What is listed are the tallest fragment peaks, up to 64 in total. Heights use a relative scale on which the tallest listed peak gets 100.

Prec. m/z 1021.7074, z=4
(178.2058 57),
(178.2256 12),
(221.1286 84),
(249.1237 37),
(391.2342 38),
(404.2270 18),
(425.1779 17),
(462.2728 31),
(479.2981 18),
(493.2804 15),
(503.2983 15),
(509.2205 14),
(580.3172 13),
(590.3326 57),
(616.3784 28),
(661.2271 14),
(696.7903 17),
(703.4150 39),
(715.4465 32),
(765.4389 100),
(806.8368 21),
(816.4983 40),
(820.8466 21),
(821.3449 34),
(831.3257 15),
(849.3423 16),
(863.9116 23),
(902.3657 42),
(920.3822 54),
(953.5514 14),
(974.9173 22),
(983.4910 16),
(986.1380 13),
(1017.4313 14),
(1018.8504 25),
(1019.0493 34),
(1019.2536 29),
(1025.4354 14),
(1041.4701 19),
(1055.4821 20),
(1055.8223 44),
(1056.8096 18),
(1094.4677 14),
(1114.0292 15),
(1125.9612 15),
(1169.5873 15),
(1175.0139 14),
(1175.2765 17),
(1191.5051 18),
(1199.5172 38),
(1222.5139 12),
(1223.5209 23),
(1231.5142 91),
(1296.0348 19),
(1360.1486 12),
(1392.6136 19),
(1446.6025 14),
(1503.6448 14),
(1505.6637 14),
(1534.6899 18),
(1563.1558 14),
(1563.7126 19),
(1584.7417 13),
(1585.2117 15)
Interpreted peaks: 580.32 is y5 | 765.44 is y7 +GK | 974.92 is y17²⁺ | 1025.44 is y18²⁺ +T | 1231.51 is y22²⁺ | 821.34 is y22³⁺ | 1055.48 is y29³⁺ | 849.34 is b9 | 920.38 is b10 +A | 1017.43 is b11 +P | 1199.52 is y22-CH4SO²⁺ | 1222.51 is y22-H2O²⁺ | 661.23 is b7-H2O | 831.33 is b9-H2O | 902.37 is b10-H2O | 391.23 is int(PPPV) | 462.27 is int(PPPVA) | 493.28 is int(PPVAQ) | 590.33 is int(PPPVAQ) | 1055.82 is y29³⁺ 13C
Interpretation: C(cam)SGTEGSVAAPPPVAQLPDAETPSEEDC(cam)M(ox)FGN(deam)GKGYRGK
Probability: 40%
Next best: none

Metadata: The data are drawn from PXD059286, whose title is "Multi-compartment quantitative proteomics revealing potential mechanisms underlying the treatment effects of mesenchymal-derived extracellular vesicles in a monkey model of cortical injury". Source organism: Macaca mulatta. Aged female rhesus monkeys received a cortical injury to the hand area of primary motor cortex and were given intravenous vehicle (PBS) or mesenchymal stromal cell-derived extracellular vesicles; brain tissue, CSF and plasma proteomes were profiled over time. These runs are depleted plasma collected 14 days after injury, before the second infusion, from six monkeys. Conditions of this sample: material: depleted plasma; health: cortical injury of primary motor cortex; time: 14 days after injury (before second infusion). Digestion: trypsin. The mass spectrometer used was Orbitrap Fusion Lumos, with HCD as the fragmentation method.